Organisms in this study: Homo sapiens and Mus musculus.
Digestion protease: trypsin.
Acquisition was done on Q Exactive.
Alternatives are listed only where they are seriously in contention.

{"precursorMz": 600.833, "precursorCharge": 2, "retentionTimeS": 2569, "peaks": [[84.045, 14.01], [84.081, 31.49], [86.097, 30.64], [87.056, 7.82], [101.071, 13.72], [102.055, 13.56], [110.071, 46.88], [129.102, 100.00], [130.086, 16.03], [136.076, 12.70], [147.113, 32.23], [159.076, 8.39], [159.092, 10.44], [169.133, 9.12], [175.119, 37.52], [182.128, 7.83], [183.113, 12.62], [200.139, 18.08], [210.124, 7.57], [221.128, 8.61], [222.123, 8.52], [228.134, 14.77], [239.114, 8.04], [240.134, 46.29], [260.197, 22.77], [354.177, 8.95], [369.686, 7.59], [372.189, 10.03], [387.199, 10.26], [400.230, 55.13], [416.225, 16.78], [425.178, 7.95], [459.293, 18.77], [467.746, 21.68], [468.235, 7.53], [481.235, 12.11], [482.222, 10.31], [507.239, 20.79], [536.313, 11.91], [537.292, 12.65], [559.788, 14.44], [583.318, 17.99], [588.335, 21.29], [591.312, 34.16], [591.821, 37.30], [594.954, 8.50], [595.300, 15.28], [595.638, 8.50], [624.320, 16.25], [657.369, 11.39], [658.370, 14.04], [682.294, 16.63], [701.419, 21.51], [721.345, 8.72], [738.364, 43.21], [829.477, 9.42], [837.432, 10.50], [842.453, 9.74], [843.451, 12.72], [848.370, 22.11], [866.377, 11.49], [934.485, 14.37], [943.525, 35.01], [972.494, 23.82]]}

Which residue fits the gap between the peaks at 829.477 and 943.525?
With a residue mass of 114.043, asparagine (N) matches the gap of 114.048.

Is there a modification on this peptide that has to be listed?
None to report.

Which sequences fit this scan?
1) EKNQLEAQLK [firm, 99%]

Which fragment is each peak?
E-H2O immonium = 84.045 | K-NH3 immonium = 84.081 | L/I immonium = 86.097 | N immonium = 87.056 | Q immonium = 101.071 | a1 = 102.055 | y1-H2O = 129.102 | y1-NH3 = 130.086 | y1 = 147.113 | b2-H2O = 240.134 | y2 = 260.197 | b3-H2O = 354.177 | b3 = 372.189 | y4 = 459.293 | y9^2 = 536.313 | y5 = 588.335 | y6 = 701.419 | y7 = 829.477 | y8 = 943.525
Probable second peptide in the scan: WATHGEPSPVNSHPQR/3 at m/z 600.62, with y1 = 175.119 | y3 = 400.230 | y4 = 537.292 | y5 = 624.320 | b6 = 682.294 | y6 = 738.364 | y7 = 837.432 | b8 = 866.377 | y8 = 934.485